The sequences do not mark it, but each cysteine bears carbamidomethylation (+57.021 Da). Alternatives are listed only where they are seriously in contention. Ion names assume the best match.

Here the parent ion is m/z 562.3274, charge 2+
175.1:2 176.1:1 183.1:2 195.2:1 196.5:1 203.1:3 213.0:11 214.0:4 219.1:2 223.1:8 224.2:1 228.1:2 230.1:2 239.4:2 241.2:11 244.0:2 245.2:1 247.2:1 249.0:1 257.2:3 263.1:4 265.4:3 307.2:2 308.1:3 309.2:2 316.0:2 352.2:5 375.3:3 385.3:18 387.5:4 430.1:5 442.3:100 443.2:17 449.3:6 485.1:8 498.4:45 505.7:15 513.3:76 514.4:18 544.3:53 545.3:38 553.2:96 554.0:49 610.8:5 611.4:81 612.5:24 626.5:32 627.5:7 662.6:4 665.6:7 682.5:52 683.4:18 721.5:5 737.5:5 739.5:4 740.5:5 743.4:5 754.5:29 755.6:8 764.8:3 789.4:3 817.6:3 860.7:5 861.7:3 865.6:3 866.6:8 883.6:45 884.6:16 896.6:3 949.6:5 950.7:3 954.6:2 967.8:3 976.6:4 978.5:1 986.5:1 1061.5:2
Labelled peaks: 175.1 [y1 +R], 385.3 [y3 +PL], 442.3 [y4 +G], 513.3 [y5 +A], 257.2 [y5++], 626.5 [y6 +L], 754.5 [y7 +Q], 883.6 [y8 +E], 241.2 [b2 +[Delta:H(2)C(2)]-LT], 498.4 [b4 +EQ], 611.4 [b5 +L], 682.5 [b6 +A], 739.5 [b7 +G], 949.6 [b9 +PL], 737.5 [y7-NH3], 865.6 [y8-H2O], 352.2 [b3-H2O], 721.5 [b7-H2O], 553.2 [p-H2O++], 443.2 [y4 isotope], 514.4 [y5 isotope], 612.5 [b5 isotope], 627.5 [y6 isotope], 683.4 [b6 isotope], 755.6 [y7 isotope], 884.6 [y8 isotope], 950.7 [b9 isotope]
Leading candidate: [Delta:H(2)C(2)]-LTEQLAGPLR
Reliability: 80%
Next best: -
Measured neutral mass: 1122.640 Da

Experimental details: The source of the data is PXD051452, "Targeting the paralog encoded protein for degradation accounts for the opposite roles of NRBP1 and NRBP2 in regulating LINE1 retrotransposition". The biological source of the sample is Homo sapiens. Experimental condition: strain: MCF-7; material: cells; extract: immunoprecipitate, in-gel trypsin digest. The digest was prepared with trypsin. MS2 resolution: low (0.5 m/z tolerance).